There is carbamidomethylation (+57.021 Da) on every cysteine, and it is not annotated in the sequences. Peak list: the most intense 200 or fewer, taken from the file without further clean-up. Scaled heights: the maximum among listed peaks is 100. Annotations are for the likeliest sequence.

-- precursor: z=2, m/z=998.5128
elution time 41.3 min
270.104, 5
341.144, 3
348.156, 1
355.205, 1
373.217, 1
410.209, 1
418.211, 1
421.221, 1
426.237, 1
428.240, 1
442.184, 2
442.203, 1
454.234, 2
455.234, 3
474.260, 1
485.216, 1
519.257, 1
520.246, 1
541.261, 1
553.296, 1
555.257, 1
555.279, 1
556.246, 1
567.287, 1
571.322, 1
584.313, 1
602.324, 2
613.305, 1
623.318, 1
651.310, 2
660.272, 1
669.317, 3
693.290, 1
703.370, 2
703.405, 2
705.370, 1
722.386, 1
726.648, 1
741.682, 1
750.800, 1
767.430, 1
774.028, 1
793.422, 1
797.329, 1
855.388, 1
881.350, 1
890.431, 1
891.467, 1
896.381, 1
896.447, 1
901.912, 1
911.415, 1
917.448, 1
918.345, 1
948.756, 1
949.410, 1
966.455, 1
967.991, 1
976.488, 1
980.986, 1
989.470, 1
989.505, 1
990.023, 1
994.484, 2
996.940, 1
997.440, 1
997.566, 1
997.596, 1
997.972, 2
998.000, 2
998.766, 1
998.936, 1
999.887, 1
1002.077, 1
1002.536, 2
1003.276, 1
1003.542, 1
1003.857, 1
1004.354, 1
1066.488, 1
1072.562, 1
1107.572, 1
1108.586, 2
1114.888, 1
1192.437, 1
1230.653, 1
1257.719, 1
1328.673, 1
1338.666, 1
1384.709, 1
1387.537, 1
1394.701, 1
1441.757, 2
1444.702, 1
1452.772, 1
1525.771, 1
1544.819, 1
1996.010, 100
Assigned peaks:
mz,ion
373.217,y3
474.260,y4
602.324,y5
703.370,y6
1002.536,y8
1230.653,y10
1384.709,y12
1441.757,y13
270.104,b3
341.144,b4
454.234,b5
555.279,b6
669.317,b8
994.484,b11
1107.572,b12
1394.701,b14
355.205,y3-H2O
584.313,y5-H2O
1525.771,y14-NH3
651.310,b8-H2O
976.488,b11-H2O
426.237,a5
989.505,prec-H2O²⁺
1996.010,prec
1003.542,y8 isotope
Candidates: {"GPDAITGGPEVIWTQTPTR": 0.90}
PTMs: none | Molecular formula: C88H138N24O29 | Error: +2.4 ppm | Matched intensity: 69% | Cleavages seen: 13 of 18 | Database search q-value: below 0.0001 | Species: Caulobacter vibrioides | Order not fixed by the main ion series: G1-D3, E10-V11, P17-R19

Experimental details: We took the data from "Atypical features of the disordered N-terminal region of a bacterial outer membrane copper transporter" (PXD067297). Species: Caulobacter vibrioides NA1000. The peptides result from digestion with trypsin. Instrument for these spectra: timsTOF Pro.